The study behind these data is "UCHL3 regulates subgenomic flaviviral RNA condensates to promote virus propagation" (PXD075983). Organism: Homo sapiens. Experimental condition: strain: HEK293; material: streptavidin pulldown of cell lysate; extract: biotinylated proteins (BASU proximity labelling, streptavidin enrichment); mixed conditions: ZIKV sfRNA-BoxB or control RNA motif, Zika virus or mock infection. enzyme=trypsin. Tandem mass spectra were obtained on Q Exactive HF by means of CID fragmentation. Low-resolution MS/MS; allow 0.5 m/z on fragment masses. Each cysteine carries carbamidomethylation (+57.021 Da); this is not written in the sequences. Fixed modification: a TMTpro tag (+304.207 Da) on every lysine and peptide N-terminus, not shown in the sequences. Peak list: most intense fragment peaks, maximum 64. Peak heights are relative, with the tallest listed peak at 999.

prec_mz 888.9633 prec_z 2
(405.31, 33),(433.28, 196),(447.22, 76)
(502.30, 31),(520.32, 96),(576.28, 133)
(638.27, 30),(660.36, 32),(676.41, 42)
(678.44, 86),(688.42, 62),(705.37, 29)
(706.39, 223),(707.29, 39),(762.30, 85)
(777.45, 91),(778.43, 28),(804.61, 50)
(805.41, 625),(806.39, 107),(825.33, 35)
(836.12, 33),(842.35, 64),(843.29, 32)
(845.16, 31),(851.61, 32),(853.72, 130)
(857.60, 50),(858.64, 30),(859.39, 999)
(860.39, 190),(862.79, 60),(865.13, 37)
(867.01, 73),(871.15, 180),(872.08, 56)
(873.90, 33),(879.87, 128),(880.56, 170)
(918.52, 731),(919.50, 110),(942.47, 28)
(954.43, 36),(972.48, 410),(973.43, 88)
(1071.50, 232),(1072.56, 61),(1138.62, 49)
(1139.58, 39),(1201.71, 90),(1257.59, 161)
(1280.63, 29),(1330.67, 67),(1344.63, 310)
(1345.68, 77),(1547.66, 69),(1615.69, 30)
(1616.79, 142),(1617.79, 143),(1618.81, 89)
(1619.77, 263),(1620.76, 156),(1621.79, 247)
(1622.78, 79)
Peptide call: QSWVLPGEEANSR [99%]
Modified residues: only the fixed ones
Theoretical neutral mass: 1775.9127 Da
Error: -0.4 ppm
Peak assignments:
(405.31, 33) <a1>,(433.28, 196) <b1>,(447.22, 76) <y4>
(502.30, 31) <b2-H2O>,(520.32, 96) <b2>,(576.28, 133) <y5>
(638.27, 30) <?>,(660.36, 32) <?>,(676.41, 42) <?>
(678.44, 86) <a3>,(688.42, 62) <b3-H2O>,(705.37, 29) <y6>
(706.39, 223) <b3>,(707.29, 39) <b3 M+1>,(762.30, 85) <y7>
(777.45, 91) <a4>,(778.43, 28) <?>,(804.61, 50) <?>
(805.41, 625) <b4>,(806.39, 107) <b4 M+1>,(825.33, 35) <?>
(836.12, 33) <?>,(842.35, 64) <y8-NH3>,(843.29, 32) <y8-NH3 M+1>
(845.16, 31) <?>,(851.61, 32) <?>,(853.72, 130) <?>
(857.60, 50) <?>,(858.64, 30) <?>,(859.39, 999) <y8>
(860.39, 190) <y8 M+1>,(862.79, 60) <?>,(865.13, 37) <?>
(867.01, 73) <?>,(871.15, 180) <?>,(872.08, 56) <?>
(873.90, 33) <?>,(879.87, 128) <precursor-H2O 2+>,(880.56, 170) <?>
(918.52, 731) <b5>,(919.50, 110) <b5 M+1>,(942.47, 28) <?>
(954.43, 36) <y9-H2O>,(972.48, 410) <y9>,(973.43, 88) <y9 M+1>
(1071.50, 232) <y10>,(1072.56, 61) <?>,(1138.62, 49) <?>
(1139.58, 39) <?>,(1201.71, 90) <b8>,(1257.59, 161) <y11>
(1280.63, 29) <?>,(1330.67, 67) <b9>,(1344.63, 310) <y12>
(1345.68, 77) <y12 M+1>,(1547.66, 69) <?>,(1615.69, 30) <?>
(1616.79, 142) <?>,(1617.79, 143) <?>,(1618.81, 89) <?>
(1619.77, 263) <?>,(1620.76, 156) <?>,(1621.79, 247) <?>
(1622.78, 79) <?>